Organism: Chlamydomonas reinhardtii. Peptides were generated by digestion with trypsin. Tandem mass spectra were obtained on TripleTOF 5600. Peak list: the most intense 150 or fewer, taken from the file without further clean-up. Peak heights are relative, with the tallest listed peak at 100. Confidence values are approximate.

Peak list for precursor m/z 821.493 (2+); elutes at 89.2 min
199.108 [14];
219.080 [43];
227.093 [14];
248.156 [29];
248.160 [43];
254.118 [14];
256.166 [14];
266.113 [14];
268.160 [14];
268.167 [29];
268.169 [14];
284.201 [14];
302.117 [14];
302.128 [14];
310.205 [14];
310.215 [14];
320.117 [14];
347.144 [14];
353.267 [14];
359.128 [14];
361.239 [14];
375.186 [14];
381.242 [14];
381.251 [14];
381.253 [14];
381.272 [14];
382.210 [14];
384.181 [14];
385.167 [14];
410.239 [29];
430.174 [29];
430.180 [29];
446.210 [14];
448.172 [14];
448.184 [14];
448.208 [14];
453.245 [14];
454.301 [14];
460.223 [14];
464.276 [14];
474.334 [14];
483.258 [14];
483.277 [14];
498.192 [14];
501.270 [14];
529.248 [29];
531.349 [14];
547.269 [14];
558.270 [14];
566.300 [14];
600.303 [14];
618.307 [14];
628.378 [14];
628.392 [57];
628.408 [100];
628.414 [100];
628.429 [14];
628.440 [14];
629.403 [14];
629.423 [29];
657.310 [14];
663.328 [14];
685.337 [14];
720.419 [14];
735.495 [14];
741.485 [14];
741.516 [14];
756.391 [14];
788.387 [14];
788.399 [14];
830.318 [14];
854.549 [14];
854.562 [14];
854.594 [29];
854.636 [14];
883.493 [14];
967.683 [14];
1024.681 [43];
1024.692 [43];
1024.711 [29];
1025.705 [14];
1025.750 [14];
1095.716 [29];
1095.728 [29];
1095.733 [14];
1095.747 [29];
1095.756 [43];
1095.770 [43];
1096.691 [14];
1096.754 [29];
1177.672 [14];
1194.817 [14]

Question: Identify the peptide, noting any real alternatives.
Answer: TAM(ox)AGVAGILIPGLLTK
Match confidence: 0.99

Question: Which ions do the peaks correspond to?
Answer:
ion	m/z
y2	248.160
y3	361.239
y4	474.334
y5	531.349
y6	628.408
y7	741.485
y8	854.562
y10	1024.681
y11	1095.716
b5	448.184
b9	788.399
b3-H2O	302.117
b5-H2O	430.174
b6-CH4SO	483.258
b6-H2O	529.248
b8-H2O	657.310
int(IPG)	268.167
int(LIPG)	381.251

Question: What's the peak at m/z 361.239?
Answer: The signal at m/z 361.239 is annotated y3: the last 3 residues (LTK), charge 1+.

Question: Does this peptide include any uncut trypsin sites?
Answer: No site was missed.

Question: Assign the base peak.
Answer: It is y6 at m/z 628.408: the last 6 residues (PGLLTK), charge 1+.

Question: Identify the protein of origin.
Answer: Chlorophyll a-b binding protein, chloroplastic (LhcI-4, Q75VY7), residues 79 to 95.